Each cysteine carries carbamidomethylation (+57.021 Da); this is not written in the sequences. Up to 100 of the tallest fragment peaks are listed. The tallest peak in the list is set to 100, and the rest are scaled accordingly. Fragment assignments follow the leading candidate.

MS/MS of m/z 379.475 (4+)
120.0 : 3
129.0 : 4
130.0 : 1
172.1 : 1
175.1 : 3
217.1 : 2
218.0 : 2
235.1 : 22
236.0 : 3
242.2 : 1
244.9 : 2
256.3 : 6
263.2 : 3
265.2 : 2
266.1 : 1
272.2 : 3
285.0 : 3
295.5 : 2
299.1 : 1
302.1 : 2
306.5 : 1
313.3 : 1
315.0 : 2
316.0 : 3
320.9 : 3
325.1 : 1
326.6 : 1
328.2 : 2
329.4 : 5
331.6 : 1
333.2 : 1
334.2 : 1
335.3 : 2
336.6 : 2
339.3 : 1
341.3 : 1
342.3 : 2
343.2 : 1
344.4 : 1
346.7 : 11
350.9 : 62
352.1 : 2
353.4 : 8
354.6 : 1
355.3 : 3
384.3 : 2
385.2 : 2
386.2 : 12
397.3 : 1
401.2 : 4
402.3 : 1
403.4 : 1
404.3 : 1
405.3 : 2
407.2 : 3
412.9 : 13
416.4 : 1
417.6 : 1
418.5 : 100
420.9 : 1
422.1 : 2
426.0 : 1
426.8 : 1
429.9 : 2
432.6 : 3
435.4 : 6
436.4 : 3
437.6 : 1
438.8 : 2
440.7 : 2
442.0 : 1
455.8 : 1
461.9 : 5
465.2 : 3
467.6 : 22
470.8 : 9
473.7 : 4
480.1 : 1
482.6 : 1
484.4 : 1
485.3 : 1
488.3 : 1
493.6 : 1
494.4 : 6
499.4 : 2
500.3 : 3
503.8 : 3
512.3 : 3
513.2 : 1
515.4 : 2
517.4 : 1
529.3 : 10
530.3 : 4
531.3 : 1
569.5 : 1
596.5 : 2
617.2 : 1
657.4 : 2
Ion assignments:
120.0 → immonium F
235.1 → a2
263.2 → b2
272.2 → y2
386.2 → y6²⁺
401.2 → y3
402.3 → y3+i
418.5 → y10³⁺
435.4 → y7²⁺
467.6 → y11³⁺ or b11³⁺
499.4 → y8²⁺
500.3 → b4-H2O
529.3 → y4
530.3 → y4+i
657.4 → y5
Possible peptides:
1. DFVRKVIKQERP, 99%
Modifications: none; Calculated monoisotopic mass: 1513.8729 Da; Backbone bonds with an ion: 8 of 11; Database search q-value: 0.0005; Species: Schizosaccharomyces pombe; Residues whose order the peaks leave open: D1-F2, V3-R4, R11-P12

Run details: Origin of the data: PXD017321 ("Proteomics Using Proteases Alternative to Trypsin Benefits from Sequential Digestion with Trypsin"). The biological source of the sample is Schizosaccharomyces pombe OY26. Conditions of this sample: strain: oy26; material: whole cell lysate; extract: in-gel digest with AspN. The digestion used Asp-N. Mass spectrometer: LTQ Orbitrap Elite. Fragmentation method: CID. Fragment tolerance: 0.5 m/z.